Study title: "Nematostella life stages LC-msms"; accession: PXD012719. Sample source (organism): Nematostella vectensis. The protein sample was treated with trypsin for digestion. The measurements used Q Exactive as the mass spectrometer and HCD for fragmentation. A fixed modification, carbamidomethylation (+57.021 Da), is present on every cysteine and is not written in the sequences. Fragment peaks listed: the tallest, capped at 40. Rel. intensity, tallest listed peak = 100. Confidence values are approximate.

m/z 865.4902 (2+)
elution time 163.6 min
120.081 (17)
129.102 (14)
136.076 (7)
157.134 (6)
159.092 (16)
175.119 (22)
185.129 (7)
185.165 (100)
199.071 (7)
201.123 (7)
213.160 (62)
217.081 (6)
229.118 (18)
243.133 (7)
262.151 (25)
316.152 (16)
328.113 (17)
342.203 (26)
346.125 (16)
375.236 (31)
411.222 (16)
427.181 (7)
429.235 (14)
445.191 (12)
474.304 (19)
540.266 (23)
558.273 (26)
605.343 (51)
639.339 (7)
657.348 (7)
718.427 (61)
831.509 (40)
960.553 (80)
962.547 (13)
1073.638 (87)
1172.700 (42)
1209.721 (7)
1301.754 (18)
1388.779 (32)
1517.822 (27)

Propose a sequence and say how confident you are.
LVESEVLEILMVLSR
Match confidence: 99%

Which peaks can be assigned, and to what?
175.119 -> y_1, 185.165 -> a_2, 199.071 -> ES-H2O internal, 201.123 -> LS internal, 213.160 -> b_2, 217.081 -> ES internal, 229.118 -> VE internal, 243.133 -> LE internal, 262.151 -> y_2, 316.152 -> VES internal, 328.113 -> ESE-H2O internal, 342.203 -> b_3, 346.125 -> ESE internal, 375.236 -> y_3, 411.222 -> b_4-H2O, 429.235 -> b_4, 445.191 -> VESE internal, 474.304 -> y_4, 540.266 -> b_5-H2O, 558.273 -> b_5, 605.343 -> y_5, 639.339 -> b_6-H2O, 657.348 -> b_6, 718.427 -> y_6, 831.509 -> y_7, 960.553 -> y_8, 1073.638 -> y_9, 1172.700 -> y_10, 1301.754 -> y_11, 1388.779 -> y_12, 1517.822 -> y_13

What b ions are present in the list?
b2, b3, b4, b5 and b6.